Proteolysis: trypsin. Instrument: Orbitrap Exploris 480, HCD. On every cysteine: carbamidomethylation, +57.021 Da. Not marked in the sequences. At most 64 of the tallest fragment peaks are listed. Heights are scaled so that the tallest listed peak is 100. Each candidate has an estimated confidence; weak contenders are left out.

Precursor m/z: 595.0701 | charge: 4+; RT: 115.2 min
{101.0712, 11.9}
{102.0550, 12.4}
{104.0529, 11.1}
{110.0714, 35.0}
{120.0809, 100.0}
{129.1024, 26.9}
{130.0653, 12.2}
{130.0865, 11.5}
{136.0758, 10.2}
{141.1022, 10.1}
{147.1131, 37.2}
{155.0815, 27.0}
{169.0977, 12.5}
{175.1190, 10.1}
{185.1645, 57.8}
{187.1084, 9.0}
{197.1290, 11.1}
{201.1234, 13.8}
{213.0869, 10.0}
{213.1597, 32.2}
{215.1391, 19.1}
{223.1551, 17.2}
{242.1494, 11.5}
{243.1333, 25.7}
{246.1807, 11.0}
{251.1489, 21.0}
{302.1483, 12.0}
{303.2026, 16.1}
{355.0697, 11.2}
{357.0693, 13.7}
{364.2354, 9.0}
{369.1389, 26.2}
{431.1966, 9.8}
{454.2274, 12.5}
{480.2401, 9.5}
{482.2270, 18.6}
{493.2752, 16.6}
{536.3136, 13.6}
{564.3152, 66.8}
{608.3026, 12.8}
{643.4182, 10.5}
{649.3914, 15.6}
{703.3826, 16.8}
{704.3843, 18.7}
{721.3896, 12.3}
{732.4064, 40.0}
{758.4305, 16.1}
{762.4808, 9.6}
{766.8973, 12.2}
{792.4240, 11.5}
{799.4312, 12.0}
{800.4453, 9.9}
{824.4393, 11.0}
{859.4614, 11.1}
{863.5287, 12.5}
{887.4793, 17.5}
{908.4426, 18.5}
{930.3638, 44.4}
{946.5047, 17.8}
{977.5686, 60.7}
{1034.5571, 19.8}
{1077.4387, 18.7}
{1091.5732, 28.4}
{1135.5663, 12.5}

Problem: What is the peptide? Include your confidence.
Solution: {"HIIEAPAIIFHSQQALQDAFK": 0.99}

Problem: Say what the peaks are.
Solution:
y1 147.11
y4 480.24
y5 608.30
y6 721.39
y7 792.42
y10 1135.57
y13(2+) 766.90
b2 251.15
b3 364.24
b4 493.28
b5 564.32
b7 732.41
y1-H2O 129.10
y1-NH3 130.09
y6-H2O 703.38
a2 223.16
Imm-Q 101.07
Imm-E 102.06
Imm-H 110.07
Imm-F 120.08

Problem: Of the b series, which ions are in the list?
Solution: b2, b3, b4, b5 and b7.